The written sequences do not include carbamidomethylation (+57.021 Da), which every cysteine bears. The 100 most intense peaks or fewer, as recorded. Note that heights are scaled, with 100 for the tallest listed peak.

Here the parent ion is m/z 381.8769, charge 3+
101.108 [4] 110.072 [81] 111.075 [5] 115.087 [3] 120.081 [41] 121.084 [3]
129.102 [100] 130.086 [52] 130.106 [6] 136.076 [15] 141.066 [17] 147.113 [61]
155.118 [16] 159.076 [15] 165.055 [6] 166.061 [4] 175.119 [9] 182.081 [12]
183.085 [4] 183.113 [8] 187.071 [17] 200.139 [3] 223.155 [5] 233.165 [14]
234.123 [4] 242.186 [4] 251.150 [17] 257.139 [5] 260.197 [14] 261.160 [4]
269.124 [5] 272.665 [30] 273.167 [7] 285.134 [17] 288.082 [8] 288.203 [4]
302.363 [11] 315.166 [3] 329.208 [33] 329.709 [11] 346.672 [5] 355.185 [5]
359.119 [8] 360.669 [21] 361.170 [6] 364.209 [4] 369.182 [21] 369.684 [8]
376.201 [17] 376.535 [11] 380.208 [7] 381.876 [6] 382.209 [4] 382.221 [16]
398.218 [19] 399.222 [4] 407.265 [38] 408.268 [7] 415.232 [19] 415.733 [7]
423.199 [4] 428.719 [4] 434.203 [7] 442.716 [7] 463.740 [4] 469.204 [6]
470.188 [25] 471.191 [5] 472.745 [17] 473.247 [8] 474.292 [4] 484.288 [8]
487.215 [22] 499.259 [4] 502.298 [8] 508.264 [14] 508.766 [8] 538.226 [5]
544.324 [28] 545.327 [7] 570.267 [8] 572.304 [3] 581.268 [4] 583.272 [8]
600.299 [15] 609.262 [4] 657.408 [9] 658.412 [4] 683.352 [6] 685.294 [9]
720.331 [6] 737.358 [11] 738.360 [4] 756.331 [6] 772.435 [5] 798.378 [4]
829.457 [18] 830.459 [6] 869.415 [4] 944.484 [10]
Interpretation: KADGDLHFIK
Match probability: 0.99
Molecular formula: C52H82N14O15
Monoisotopic mass: 1142.6084 Da
Bonds covered: 9 of 9
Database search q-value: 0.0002
Measured neutral mass: 1142.609 Da
Peptide ends: one end was not made by the enzyme
Ion assignments:
- y1-H2O, 129.102
- immonium H, 110.072
- y1, 147.113
- y1-NH3, 130.086
- immonium F, 120.081
- y3, 407.265
- y5++, 329.208
- y4++, 272.665
- y4, 544.324
- b5-NH3, 470.188
- b5, 487.215
- b7-NH3++, 360.669
- b7++, 369.182
- y7++, 415.232
- int. LHF, 398.218
- y7, 829.457
- int. HF, 285.134
- precursor-NH3+++, 376.201
- y8++, 472.745
- int. AD, 187.071
- int. LH, 251.150
- b6, 600.299
- int. AD-CO, 159.076
- y9++, 508.264
- int. FI-CO, 233.165
- y2, 260.197
- precursor-NH3+++ isotope, 376.535
- b7, 737.358
- y5++ isotope, 329.709
- y8, 944.484
- y5, 657.408
- y8++ isotope, 473.247
- int. DGD, 288.082
- b2-NH3, 183.113
- y9++ isotope, 508.766
- int. ADGD, 359.119
- b6-NH3, 583.272
- b7++ isotope, 369.684
- y4++ isotope, 273.167
- y7++ isotope, 415.733
- b8++, 442.716
- y4 isotope, 545.327
- b8-NH3++, 434.203
- y3 isotope, 408.268
- precursor+++, 381.876
- b7-NH3, 720.331
- y7 isotope, 830.459
- b7-NH3++ isotope, 361.170
- y1-H2O isotope, 130.106
- b5-H2O, 469.204
- b5-NH3 isotope, 471.191
- int. LH-CO, 223.155
- y6, 772.435
- int. HF-CO, 257.139
- immonium H isotope, 111.075
- b9++, 499.259
- a1, 101.108
- int. LHF isotope, 399.222
- precursor+++ isotope, 382.209
- y2-H2O, 242.186
- int. GDLH, 423.199
- b7 isotope, 738.360
- int. FI, 261.160
- y5 isotope, 658.412
- y8-H2O++, 463.740
- b2, 200.139
- immonium F isotope, 121.084
- b3, 315.166
- a6, 572.304

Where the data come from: Organism(s): Legionella pneumophila. Digestion protease: trypsin. Acquisition details: instrument Q Exactive, fragmentation HCD.